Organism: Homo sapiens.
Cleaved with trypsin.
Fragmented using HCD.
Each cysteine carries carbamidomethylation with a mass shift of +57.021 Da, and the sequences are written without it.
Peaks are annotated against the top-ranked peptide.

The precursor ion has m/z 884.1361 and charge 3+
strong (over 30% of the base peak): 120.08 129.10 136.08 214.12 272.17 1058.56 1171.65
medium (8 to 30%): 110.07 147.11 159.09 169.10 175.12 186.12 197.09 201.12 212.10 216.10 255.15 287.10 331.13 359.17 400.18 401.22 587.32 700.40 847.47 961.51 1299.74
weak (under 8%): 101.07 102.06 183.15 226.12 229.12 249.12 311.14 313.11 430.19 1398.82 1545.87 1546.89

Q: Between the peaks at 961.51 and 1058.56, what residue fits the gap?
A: It works out to 97.05, which fits proline (P) (residue mass 97.05).

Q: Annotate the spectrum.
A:
mz,ion
175.12,y1
272.17,y2
401.22,y3
587.32,y5
700.40,y6
847.47,y7
961.51,y8
1058.56,y9
1171.65,y10
1299.74,y11
1398.82,y12
1545.87,y13
214.12,b2
430.19,b4
255.15,y2-NH3
197.09,b2-NH3
186.12,a2
201.12,int LS
212.10,int PN
216.10,int NT
229.12,int DL
287.10,int GND
311.14,int YF
313.11,int NTD-H2O
331.13,int NTD
359.17,int PNF
400.18,int DLGN
102.06,immonium E
120.08,immonium F
136.08,immonium Y

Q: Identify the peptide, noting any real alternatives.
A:
1. VNTDLGNDLYFVKLPNFLSVEPR (firm)

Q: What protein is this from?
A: RNA polymerase-associated protein LEO1 (LEO1, Q8WVC0), residues 365 to 387.

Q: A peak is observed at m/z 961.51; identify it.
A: The peak at m/z 961.51 is assigned to y8, which represents the last 8 residues (NFLSVEPR), charge 1+.

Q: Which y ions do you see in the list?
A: y1, y2, y3, y5, y6, y7, y8, y9, y10, y11, y12 and y13.

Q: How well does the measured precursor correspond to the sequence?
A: The computed m/z is 884.1340; the error is therefore +2.3 ppm.